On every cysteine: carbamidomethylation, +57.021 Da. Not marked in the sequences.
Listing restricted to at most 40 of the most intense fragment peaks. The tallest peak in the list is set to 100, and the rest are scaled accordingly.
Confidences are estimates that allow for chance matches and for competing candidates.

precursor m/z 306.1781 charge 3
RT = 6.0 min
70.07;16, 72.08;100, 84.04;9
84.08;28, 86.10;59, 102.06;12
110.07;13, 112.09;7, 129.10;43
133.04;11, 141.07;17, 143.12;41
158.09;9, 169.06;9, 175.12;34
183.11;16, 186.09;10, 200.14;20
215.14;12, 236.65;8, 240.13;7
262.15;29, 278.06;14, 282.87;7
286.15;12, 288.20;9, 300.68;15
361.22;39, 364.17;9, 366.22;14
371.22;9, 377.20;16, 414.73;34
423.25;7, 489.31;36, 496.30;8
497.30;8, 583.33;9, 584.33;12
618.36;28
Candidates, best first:
1. ANLEKVSR, 0.99
Mods: none
Monoisotopic mass: 915.5138 Da
Precursor mass error: -1.4 ppm
Explained intensity: 61%
Bonds covered: 7 of 7
Protein: Myosin-6 (Myh6, Q02566)
Species: Mus musculus
Observed mass: 915.512 Da
Residues whose order the peaks leave open: none
Fragment assignments: 72.08 = imm(V), 84.04 = imm(E-H2O), 84.08 = imm(K-NH3), 86.10 = imm(L/I), 102.06 = imm(E), 112.09 = imm(R-NH3), 158.09 = a2+, 169.06 = b2-NH3+, 175.12 = y1+, 186.09 = b2+, 236.65 = y4-NH3++, 262.15 = y2+, 300.68 = y5-H2O++, 361.22 = y3+, 366.22 = y6++, 414.73 = y7-NH3++, 423.25 = y7++, 489.31 = y4+, 618.36 = y5+

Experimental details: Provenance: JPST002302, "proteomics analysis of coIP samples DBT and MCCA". Sample species: Mus musculus. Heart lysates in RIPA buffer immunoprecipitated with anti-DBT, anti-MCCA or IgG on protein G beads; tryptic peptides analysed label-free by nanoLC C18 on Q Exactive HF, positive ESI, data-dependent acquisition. Recorded for this sample: treatment: IgG control pull-down. Proteolysis: trypsin. Fragmentation: HCD.